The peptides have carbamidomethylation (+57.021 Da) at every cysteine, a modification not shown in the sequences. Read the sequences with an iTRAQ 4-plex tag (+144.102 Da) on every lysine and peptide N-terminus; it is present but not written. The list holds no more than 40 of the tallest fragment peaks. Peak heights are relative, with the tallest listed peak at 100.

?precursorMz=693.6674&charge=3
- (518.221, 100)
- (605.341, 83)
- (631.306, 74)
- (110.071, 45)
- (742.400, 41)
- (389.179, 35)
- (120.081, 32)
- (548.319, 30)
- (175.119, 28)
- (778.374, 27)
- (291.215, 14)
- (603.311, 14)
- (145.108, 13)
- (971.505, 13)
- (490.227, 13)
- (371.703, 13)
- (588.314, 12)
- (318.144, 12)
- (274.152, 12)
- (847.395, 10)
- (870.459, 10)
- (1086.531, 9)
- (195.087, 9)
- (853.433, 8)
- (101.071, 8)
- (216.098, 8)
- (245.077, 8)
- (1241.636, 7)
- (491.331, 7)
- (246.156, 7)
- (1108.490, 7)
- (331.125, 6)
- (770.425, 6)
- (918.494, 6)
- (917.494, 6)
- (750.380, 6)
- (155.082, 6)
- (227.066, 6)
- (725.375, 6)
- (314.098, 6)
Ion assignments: 175.119 -> y1 +R; 548.319 -> y4 +PYL; 605.341 -> y5 +G; 742.400 -> y6 +H; 371.703 -> y6++; 870.459 -> y7 +Q; 971.505 -> y8 +T; 1086.531 -> y9 +D; 274.152 -> b1 +E; 389.179 -> b2 +D; 518.221 -> b3 +E; 631.306 -> b4 +I; 778.374 -> b5 +F; 1108.490 -> b8 +SQD; 588.314 -> y5-NH3; 725.375 -> y6-NH3; 853.433 -> y7-NH3; 847.395 -> b6-H2O; 246.156 -> a1; 490.227 -> a3; 603.311 -> a4; 750.380 -> a5; 155.082 -> internal-GP; 195.087 -> internal-HG; 216.098 -> internal-SQ; 227.066 -> internal-DE-H2O; 245.077 -> internal-DE; 318.144 -> internal-GPY; 331.125 -> internal-SQD; 101.071 -> imm Q; 110.071 -> imm H; 120.081 -> imm F; 145.108 -> whole tag
Plausible peptides:
  EDEIFSQDTQHGPYLR [99%]
Theoretical neutral mass: 2077.9827 Da; Precursor mass error: -1.1 ppm; Bond coverage: 12 of 15; Measured neutral mass: 2077.980 Da

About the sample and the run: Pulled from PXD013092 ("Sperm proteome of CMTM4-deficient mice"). The sample was taken from Mus musculus. Recorded for this sample: material: sperm; itraq mix: Cmtm4 knockout and wild type. Proteolysis was carried out with trypsin. Mass spectrometer: Q Exactive.